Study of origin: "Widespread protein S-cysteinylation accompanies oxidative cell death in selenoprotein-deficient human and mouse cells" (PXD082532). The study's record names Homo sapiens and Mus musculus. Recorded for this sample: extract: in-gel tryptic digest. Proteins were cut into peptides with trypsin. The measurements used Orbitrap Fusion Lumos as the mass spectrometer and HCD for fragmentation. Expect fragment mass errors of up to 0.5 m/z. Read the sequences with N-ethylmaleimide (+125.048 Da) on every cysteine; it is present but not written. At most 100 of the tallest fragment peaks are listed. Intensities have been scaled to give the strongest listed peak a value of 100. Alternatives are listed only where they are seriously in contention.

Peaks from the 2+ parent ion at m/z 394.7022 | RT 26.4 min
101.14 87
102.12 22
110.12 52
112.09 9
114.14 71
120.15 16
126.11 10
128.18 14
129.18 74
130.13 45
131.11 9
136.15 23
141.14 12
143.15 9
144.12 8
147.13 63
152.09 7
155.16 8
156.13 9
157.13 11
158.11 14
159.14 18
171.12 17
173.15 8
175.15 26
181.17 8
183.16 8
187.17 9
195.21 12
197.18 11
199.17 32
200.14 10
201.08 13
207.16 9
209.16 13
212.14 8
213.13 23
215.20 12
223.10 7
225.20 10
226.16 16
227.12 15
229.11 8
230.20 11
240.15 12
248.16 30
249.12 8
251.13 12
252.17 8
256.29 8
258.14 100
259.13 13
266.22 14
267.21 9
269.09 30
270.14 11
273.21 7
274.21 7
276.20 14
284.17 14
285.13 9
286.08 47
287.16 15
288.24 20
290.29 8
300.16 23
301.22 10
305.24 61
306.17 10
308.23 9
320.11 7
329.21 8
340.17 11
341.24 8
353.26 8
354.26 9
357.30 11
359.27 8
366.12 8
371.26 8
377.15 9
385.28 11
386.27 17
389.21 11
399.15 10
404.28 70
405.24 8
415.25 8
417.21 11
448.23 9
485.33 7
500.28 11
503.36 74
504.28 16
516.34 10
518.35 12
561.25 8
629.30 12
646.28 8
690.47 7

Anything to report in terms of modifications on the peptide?
No, there is none to report.

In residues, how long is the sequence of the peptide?
A total of 7 residues.

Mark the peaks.
129.18 [y1-H2O], 147.13 [y1], 230.20 [y2-H2O], 248.16 [y2], 258.14 [a2], 286.08 [b2], 305.24 [y3], 404.28 [y4], 405.24 [y4 isotope], 485.33 [y5-H2O], 503.36 [y5], 504.28 [y5 isotope]

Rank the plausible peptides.
GCVVGTK (prob. 99%)

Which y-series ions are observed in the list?
y1, y2, y3, y4 and y5.